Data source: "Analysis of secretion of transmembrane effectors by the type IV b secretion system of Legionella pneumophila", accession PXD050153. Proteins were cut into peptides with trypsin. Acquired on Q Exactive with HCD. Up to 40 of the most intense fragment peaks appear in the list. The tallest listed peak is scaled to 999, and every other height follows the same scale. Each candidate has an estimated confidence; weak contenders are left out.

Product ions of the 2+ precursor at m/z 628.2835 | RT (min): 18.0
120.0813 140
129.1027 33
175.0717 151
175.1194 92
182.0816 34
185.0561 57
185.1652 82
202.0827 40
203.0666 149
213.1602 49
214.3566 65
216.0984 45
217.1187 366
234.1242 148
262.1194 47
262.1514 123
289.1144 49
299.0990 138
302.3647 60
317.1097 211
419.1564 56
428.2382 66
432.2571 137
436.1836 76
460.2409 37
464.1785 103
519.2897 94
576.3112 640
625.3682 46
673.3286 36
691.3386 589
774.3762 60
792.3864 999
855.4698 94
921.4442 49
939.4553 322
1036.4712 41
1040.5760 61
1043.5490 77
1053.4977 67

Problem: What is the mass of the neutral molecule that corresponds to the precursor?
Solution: 1254.552 Da, obtained as 2 × (m/z − 1.00728).

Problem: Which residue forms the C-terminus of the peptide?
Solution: Arginine (R)

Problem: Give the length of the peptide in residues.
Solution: Peptide length = 12 residues.

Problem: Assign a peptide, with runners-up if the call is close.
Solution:
- DSNFTDGSGLSR (99%)

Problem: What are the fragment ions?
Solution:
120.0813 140 F immonium
129.1027 33 none
175.0717 151 a2
175.1194 92 y1
182.0816 34 none
185.0561 57 b2-H2O
185.1652 82 none
202.0827 40 int. SN
203.0666 149 b2
213.1602 49 none
214.3566 65 none
216.0984 45 none
217.1187 366 none
234.1242 148 int. NF-CO
262.1194 47 int. NF
262.1514 123 y2
289.1144 49 a3
299.0990 138 b3-H2O
302.3647 60 none
317.1097 211 b3
419.1564 56 none
428.2382 66 none
432.2571 137 y4
436.1836 76 a4
460.2409 37 none
464.1785 103 b4
519.2897 94 y5
576.3112 640 y6
625.3682 46 none
673.3286 36 y7-H2O
691.3386 589 y7
774.3762 60 y8-H2O
792.3864 999 y8
855.4698 94 none
921.4442 49 y9-H2O
939.4553 322 y9
1036.4712 41 y10-NH3
1040.5760 61 none
1043.5490 77 none
1053.4977 67 y10

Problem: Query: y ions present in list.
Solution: y1, y2, y4, y5, y6, y7, y8, y9 and y10.

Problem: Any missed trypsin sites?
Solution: Count: 0.

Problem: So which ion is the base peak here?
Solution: The peak at m/z 792.3864 comes from y8, that is, the last 8 residues (TDGSGLSR), charge 1+.